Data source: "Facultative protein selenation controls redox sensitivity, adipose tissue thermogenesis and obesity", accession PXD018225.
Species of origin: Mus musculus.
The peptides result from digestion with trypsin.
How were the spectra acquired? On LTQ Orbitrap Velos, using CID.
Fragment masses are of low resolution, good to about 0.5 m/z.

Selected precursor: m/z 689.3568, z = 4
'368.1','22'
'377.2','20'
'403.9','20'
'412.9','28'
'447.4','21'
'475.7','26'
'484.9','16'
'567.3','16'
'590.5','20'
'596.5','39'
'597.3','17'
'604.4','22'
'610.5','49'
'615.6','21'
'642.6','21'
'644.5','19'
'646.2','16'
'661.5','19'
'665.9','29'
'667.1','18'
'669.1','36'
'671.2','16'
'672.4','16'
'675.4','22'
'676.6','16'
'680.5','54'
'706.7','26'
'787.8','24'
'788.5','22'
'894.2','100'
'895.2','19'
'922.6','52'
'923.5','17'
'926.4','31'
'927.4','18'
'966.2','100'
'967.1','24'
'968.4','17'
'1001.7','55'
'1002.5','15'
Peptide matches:
* [TMT6plex]-LHSWASGPDYQK[TMT6plex]PTMGSMFR	0.99
Mods: a TMT 6/10/11-plex tag on the N-terminus and a TMT 6/10/11-plex tag on K12
Chemical formula: C118[13C]8H190N30[15N]2O33S2
Monoisotopic mass: 2753.3824 Da
Share of listed intensity explained: 54%
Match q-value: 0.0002
Protein match: Protein PRRC2B (Prrc2b, Q7TPM1)
Protein's organism: Mus musculus
Order not shown by the fragments: L1-S3, P8-D9, Q11-K12, P13-R20
Peak labels: y_8 926.4 | y_10²⁺ 706.7 | y_11²⁺ 787.8 | y_13²⁺ 894.2 | y_13³⁺ 596.5 | y_14²⁺ 922.6 | y_14³⁺ 615.6 | y_15²⁺ 966.2 | y_15³⁺ 644.5 | y_16²⁺ 1001.7 | b_3 567.3 | b_4²⁺ 377.2 | b_5²⁺ 412.9 | b_7²⁺ 484.9 | b_12³⁺ 610.5 | y_8 iso1 927.4